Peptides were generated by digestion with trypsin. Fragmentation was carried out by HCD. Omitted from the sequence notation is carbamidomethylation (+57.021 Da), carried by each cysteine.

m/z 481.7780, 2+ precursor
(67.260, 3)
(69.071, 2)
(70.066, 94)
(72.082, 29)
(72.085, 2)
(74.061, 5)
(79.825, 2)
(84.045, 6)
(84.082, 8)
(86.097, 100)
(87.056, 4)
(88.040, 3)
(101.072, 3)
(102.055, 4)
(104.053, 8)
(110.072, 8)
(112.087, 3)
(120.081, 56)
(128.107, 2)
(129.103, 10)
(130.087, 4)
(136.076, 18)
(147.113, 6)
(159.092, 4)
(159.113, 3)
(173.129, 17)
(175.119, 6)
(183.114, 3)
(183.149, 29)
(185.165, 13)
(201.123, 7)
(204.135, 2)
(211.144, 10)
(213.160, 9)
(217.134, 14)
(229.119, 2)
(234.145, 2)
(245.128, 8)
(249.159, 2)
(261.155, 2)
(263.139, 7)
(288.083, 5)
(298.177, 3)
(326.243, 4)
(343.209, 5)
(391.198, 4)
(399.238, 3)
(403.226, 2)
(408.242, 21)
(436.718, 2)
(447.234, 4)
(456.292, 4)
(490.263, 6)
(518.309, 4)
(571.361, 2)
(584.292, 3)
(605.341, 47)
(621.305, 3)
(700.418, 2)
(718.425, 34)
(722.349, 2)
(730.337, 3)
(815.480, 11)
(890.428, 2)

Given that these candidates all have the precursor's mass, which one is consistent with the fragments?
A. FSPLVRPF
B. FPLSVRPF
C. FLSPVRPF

B: FPLSVRPF. b and y ion matches: 6 for A, 9 for B and 7 for C.

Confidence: confident
Peak labels:
y2: 263.139
y4: 518.309
y5: 605.341
y6: 718.425
y7: 815.480
y7^2: 408.242
b2: 245.128
b6: 700.418
b7^2: 399.238
a2: 217.134
LS-CO internal: 173.129
LS-H2O internal: 183.114
PL-CO internal: 183.149
LS internal: 201.123
PL internal: 211.144
PLS internal: 298.177
SVR internal: 343.209
LSVR internal: 456.292
immonium P: 70.066
immonium V: 72.082
immonium L/I: 86.097
immonium R-NH3: 112.087
immonium F: 120.081